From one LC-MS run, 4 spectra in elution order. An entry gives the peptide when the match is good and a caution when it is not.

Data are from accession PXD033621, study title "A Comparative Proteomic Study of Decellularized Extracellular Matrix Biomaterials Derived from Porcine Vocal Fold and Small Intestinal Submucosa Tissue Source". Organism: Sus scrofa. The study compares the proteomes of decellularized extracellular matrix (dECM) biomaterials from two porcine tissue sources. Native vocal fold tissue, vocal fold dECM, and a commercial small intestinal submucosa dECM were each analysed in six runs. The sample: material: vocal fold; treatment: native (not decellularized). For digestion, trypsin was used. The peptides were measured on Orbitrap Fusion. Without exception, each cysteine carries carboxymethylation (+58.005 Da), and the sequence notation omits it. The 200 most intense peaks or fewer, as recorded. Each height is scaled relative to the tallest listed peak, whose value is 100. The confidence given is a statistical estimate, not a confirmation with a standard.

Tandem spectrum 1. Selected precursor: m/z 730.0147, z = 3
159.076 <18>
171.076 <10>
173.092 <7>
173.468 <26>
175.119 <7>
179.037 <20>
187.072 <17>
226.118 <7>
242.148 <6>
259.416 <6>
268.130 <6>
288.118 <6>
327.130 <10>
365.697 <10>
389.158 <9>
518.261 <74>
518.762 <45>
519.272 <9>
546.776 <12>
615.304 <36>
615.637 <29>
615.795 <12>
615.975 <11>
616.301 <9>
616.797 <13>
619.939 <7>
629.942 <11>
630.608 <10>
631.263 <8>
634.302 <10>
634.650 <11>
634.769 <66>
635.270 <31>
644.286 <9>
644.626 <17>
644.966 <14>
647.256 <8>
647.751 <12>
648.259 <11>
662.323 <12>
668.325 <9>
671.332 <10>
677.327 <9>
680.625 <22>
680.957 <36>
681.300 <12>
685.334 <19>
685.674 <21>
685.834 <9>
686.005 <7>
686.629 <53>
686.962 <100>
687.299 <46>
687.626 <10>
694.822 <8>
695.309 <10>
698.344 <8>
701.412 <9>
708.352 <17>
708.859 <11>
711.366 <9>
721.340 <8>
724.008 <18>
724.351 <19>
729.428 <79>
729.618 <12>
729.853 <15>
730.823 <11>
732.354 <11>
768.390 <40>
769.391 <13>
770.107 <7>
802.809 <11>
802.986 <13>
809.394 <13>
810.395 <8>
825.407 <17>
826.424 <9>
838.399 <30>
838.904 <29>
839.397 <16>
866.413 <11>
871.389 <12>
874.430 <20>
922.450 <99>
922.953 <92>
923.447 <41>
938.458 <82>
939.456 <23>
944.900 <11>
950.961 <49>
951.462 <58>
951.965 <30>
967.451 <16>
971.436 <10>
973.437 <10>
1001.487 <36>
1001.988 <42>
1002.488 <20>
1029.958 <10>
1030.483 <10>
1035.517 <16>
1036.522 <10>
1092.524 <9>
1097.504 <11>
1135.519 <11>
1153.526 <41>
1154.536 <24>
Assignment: GETGPAGRP(ox)GEAGPP(ox)GPP(ox)GPAGEK (prob. 35%)
Peak assignments: y7 at 671.332 | y8 at 768.390 | y9 at 825.407 | y10 at 938.458 | y11 at 1035.517 | y11++ at 518.261 | y12 at 1092.524 | y12++ at 546.776 | y18++ at 838.399 | y20++ at 922.450 | y21++ at 950.961 | y22++ at 1001.487 | b2 at 187.072 | b3 at 288.118 | b13 at 1153.526 | b4-H2O at 327.130 | b8-H2O at 708.352 | b13-H2O at 1135.519 | b14-H2O++ at 616.797 | a2 at 159.076 | precursor-H2O+++ at 724.008 | internal P(ox)G at 171.076 | internal GPA at 226.118 | internal GPP(ox) at 268.130 | y11++ isotope at 518.762 | y8 isotope at 769.391 | y18++ isotope at 838.904 | y20++ isotope at 922.953 | y20++ 2nd isotope at 923.447 | y10 isotope at 939.456 | y21++ isotope at 951.462 | y21++ 2nd isotope at 951.965 | y22++ isotope at 1001.988 | y22++ 2nd isotope at 1002.488 | y11 isotope at 1036.522 | b13 isotope at 1154.536

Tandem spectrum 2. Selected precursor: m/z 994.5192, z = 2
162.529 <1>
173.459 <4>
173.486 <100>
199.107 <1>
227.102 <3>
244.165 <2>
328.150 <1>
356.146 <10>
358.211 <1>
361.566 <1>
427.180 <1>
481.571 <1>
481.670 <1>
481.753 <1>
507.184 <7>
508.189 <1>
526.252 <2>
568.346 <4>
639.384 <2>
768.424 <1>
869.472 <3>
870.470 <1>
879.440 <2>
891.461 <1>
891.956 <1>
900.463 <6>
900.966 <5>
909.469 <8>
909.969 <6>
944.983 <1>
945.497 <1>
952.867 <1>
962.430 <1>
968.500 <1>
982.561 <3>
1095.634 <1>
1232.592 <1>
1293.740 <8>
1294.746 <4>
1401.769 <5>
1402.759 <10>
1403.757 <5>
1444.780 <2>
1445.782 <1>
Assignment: N(deam)FGPTGIGFGGLTHQVEKK (prob. 40%); else NFGPTGIGFGGLTHQVEKK isolated at M+1 (prob. 20%)
A deamidated peptide is hard to tell from a heavier isotope of the unmodified one.
Peak assignments for the first candidate: y6 at 768.424 | y7 at 869.472 | y8 at 982.561 | y7 isotope at 870.470

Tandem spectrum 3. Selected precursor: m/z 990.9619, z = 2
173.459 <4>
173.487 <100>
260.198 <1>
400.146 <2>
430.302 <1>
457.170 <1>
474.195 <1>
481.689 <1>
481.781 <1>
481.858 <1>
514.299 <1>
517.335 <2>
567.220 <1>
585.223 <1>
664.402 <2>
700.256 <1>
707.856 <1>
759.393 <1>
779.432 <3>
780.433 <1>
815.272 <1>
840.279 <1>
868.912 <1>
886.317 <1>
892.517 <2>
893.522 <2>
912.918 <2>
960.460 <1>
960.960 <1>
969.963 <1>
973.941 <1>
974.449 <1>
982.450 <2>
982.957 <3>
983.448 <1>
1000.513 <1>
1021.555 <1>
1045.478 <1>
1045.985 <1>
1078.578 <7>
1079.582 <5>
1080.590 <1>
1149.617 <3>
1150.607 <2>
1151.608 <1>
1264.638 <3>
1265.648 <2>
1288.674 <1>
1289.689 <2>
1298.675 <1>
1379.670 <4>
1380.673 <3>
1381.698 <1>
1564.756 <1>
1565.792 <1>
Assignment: RSGDGQ(deam)DDAGELDFSGLLK (prob. 80%); else RSGDGQDDAGELDFSGLLK isolated at M+1 (prob. 10%)
A deamidated peptide is hard to tell from a heavier isotope of the unmodified one.
Peak assignments for the first candidate: y2 at 260.198 | y4 at 430.302 | y5 at 517.335 | y6 at 664.402 | y7 at 779.432 | y8 at 892.517 | y9 at 1021.555 | y10 at 1078.578 | y11 at 1149.617 | y12 at 1264.638 | y13 at 1379.670 | y18++ at 912.918 | b6-NH3 at 585.223 | b7-NH3 at 700.256 | b8-NH3 at 815.272 | b9-NH3 at 886.317 | precursor-NH3++ at 982.450 | y7 isotope at 780.433 | y8 isotope at 893.522 | precursor-NH3++ isotope at 982.957 | y10 isotope at 1079.582 | y10 2nd isotope at 1080.590 | y12 isotope at 1265.648 | y13 isotope at 1380.673

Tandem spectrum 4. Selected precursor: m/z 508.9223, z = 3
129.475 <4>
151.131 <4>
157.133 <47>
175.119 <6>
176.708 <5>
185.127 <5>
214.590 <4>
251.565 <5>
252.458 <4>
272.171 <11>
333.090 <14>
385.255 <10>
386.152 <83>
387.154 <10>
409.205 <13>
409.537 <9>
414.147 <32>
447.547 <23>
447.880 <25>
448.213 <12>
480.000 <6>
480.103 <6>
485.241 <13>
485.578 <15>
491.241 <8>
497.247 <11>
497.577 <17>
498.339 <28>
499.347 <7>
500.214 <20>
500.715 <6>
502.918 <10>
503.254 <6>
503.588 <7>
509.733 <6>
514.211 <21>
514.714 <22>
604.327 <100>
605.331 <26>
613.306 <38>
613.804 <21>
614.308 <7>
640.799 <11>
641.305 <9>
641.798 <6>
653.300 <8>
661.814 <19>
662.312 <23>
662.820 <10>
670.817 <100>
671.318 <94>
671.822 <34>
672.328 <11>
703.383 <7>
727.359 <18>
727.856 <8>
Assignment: AIDWVAFGEIIPR plus a calcium ion in place of two protons (+37.947 Da), site not determined (prob. 90%)
Peak assignments: y1 at 175.119 | y2 at 272.171 | y3 at 385.255 | y4 at 498.339 | y10++ at 613.306 | y10+++ at 409.205 | y11++ at 670.817 | y11+++ at 447.547 | y12++ at 727.359 | y12+++ at 485.241 | b2 at 185.127 | y11-H2O++ at 661.814 | a2 at 157.133 | precursor-H2O+++ at 502.918 | y10+++ isotope at 409.537 | y11+++ isotope at 447.880 | y11+++ 2nd isotope at 448.213 | y12+++ isotope at 485.578 | y4 isotope at 499.347 | precursor-H2O+++ isotope at 503.254 | precursor-H2O+++ 2nd isotope at 503.588 | y10++ isotope at 613.804 | y10++ 2nd isotope at 614.308 | y11-H2O++ isotope at 662.312 | y11-H2O++ 2nd isotope at 662.820 | y11++ isotope at 671.318 | y11++ 2nd isotope at 671.822 | y11++ 3rd isotope at 672.328 | y12++ isotope at 727.856